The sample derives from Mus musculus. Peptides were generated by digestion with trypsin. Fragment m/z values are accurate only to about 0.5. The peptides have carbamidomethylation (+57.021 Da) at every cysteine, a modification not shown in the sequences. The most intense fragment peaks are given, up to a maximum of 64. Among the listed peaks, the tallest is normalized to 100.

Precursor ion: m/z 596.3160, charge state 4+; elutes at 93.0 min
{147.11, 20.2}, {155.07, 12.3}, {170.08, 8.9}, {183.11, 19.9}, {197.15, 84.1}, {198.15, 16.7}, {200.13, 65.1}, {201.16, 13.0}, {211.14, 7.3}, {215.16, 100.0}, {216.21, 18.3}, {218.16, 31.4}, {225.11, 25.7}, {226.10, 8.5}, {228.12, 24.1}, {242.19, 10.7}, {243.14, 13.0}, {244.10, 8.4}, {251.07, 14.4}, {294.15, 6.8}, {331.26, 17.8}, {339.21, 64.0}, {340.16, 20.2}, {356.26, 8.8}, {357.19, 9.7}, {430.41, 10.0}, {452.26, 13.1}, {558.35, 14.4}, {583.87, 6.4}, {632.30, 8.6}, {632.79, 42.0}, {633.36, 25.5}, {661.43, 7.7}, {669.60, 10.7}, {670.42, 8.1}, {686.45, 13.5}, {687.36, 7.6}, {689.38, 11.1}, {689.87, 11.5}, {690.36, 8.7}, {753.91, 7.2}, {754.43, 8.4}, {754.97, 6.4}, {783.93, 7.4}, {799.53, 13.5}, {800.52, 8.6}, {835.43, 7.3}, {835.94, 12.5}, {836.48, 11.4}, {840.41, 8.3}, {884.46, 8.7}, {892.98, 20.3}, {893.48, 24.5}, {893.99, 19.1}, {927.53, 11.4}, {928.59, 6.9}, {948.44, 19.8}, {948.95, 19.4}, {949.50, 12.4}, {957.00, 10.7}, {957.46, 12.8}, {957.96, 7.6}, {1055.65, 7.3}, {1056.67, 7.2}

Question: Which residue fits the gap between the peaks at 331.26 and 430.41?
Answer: The peaks are 99.15 apart, matching valine (V) with residue mass 99.07.

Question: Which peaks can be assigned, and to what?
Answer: {"147.11": "y1", "218.16": "y2", "331.26": "y3", "430.41": "y4", "558.35": "y5", "686.45": "y6", "799.53": "y7", "927.53": "y8", "1055.65": "y9", "689.87": "y12^2", "753.91": "y13^2", "835.94": "y14^2", "892.98": "y15^2", "957.00": "y16^2", "243.14": "b2", "357.19": "b3", "200.13": "y2-18", "225.11": "b2-18", "339.21": "b3-18", "452.26": "b4-18", "215.16": "a2", "687.36": "y6+i", "800.52": "y7+i", "928.59": "y8+i"}

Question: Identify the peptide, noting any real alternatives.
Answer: EINLQDYEGHQKQLQQVIAK
ID confidence: 99%

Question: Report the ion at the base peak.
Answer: m/z: 215.16 | Ion: a2 | Description: the first 2 residues (EI), charge 1+, minus CO

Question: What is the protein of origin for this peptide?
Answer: Fibrinogen alpha chain (Fga, E9PV24), residues 192 to 211; the same sequence is also encoded elsewhere (other genes: 1).

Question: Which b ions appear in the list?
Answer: b2 and b3.

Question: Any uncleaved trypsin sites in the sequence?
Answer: The count is 1, after K12.